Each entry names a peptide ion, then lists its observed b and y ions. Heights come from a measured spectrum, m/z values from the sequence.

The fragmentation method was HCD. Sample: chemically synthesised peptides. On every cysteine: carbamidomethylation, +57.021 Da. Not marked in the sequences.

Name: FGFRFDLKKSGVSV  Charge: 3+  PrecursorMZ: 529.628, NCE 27
<pre>
1011.541	14 b8
883.446	27 b7
817.514	3 y8
770.362	370 b6
735.399	210 b13^2
720.404	115 y13^2
704.430	34 y7
691.893	338 y12^2
691.883	338 b12^2
655.335	5 b5
642.348	20 b11^2
618.359	30 y11^2
613.838	11 b10^2
576.335	83 y6
570.322	25 b9^2
540.308	5 y10^2
506.274	13 b8^2
466.774	5 y9^2
448.240	7 y5
442.227	5 b7^2
409.261	999 y8^2
385.685	22 b6^2
361.208	3 y4
352.719	41 y7^2
352.166	1 b3
328.171	2 b5^2
304.187	3 y3
254.637	2 b4^2
205.118	307 y2
205.097	32 b2
118.086	147 y1
</pre>

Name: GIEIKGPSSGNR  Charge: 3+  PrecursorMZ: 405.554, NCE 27
<pre>
802.417	155 y8
674.322	999 y7
617.300	326 y6
598.356	13 b6
579.317	2 y11^2
522.775	533 y10^2
520.247	108 y5
463.751	6 b10^2
458.254	271 y9^2
433.215	111 y4
413.239	7 b4
401.712	837 y8^2
346.183	76 y3
337.664	15 y7^2
309.154	42 y6^2
300.155	33 b3
289.162	13 y2
217.111	10 y4^2
175.119	44 y1
171.113	270 b2
</pre>

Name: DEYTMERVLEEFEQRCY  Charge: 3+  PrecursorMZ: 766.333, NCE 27
<pre>
1160.468	160 y8
1137.525	144 b9
1031.425	154 y7
1026.961	999 y15^2
978.444	189 b15^2
945.430	761 y14^2
902.383	265 y6
894.906	402 y13^2
829.386	152 y12^2
755.314	369 y5
626.271	293 y4
512.724	111 b8^2
498.213	122 y3
245.077	773 b2
182.081	385 y1
</pre>

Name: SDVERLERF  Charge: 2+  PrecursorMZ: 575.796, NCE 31
<pre>
829.405	150 b7
700.362	28 b6
587.278	45 b5
564.314	84 y4
532.280	18 y8^2
493.257	174 b8^2
474.767	999 y7^2
451.230	67 y3
431.177	10 b4
425.233	20 y6^2
360.711	156 y5^2
322.187	107 y2
302.135	41 b3
203.066	104 b2
166.086	53 y1
</pre>

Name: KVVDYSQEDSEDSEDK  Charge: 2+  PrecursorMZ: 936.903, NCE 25
<pre>
1744.703	50 y15
1645.635	276 y14
1611.666	101 b14
1546.566	250 y13
1431.539	540 y12
1395.591	350 b12
1280.564	135 b11
1268.476	570 y11
1181.444	222 y10
1064.490	436 b9
1053.385	285 y9
949.463	232 b8
924.343	291 y8
872.855	63 y15^2
823.321	171 y14^2
820.420	168 b7
809.316	590 y7
722.284	57 y6
716.273	35 y12^2
692.361	145 b6
605.329	437 b5
593.241	216 y5
478.214	535 y4
442.266	999 b4
327.239	311 b3
262.140	429 y2
228.171	240 b2
147.113	194 y1
</pre>

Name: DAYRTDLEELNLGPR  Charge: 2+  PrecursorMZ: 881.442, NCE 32
<pre>
1490.712	15 b13
1433.691	17 b12
1320.607	39 b11
1256.648	112 y11
1206.564	29 b10
1155.600	71 y10
1093.480	94 b9
1040.573	234 y9
964.437	67 b8
927.489	93 y8
835.394	18 b7
823.928	999 y14^2
798.447	124 y7
788.410	40 y13^2
722.310	231 b6
706.878	28 y12^2
669.404	132 y6
607.283	40 b5
556.320	39 y5
547.243	20 b9^2
506.236	57 b4
482.722	7 b8^2
442.277	55 y4
350.135	21 b3
329.193	61 y3
272.172	38 y2
187.071	15 b2
175.119	59 y1
</pre>

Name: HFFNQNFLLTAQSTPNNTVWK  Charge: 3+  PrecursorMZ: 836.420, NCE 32
<pre>
1245.622	251 y11
1174.585	263 y10
1048.500	492 b8
1046.526	502 y9
959.495	448 y8
935.416	631 b7
858.447	999 y7
788.347	282 b6
647.351	130 y5
468.212	335 b7^2
394.677	170 b6^2
333.192	309 y2
147.113	519 y1
</pre>

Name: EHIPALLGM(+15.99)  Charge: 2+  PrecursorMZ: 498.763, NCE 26
<pre>
831.472	229 b8
774.451	515 b7
730.417	18 y7
661.367	446 b6
617.333	91 y6
548.283	108 b5
520.280	15 y5
477.246	4 b4
449.243	49 y4
416.240	26 b8^2
387.729	18 b7^2
380.193	420 b3
336.159	244 y3
331.187	5 b6^2
267.109	115 b2
223.075	999 y2
166.053	423 y1
</pre>